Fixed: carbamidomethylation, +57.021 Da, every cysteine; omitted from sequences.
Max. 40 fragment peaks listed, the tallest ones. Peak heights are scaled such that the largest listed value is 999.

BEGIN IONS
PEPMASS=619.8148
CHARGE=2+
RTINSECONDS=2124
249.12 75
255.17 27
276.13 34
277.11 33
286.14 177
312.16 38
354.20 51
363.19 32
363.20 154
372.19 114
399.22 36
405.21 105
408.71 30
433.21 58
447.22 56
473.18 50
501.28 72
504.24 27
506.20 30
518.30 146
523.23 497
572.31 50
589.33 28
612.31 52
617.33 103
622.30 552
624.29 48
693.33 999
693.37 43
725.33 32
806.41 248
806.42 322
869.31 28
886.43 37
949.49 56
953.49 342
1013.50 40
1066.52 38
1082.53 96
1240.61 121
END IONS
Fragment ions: 363.20: y3 +STR, 523.23: y4 +C, 622.30: y5 +V, 693.33: y6 +A, 806.41: y7 +L, 953.49: y8 +F, 1082.53: y9 +E, 286.14: b3 +GVE, 433.21: b4 +F, 617.33: b6 +LA, 405.21: a4, 589.33: a6
Candidate peptides:
* GVEFLAVCSTR (prob. 99%)
PTMs: only the fixed ones | Calculated monoisotopic mass: 1237.6125 Da | Precursor error: +2.0 ppm | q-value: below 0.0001 | Measured neutral mass: 1237.615 Da | Order taken from the database: G1-V2, S9-R11

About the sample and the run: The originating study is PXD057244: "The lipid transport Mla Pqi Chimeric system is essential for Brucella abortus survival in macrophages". Sample origin: Brucella abortus. Sample conditions: material: cell lysate; extract: Strep-tag affinity pull-down of MpcA (MagStrep XT beads). Digestion of the proteins employed trypsin. Data were collected on timsTOF Pro.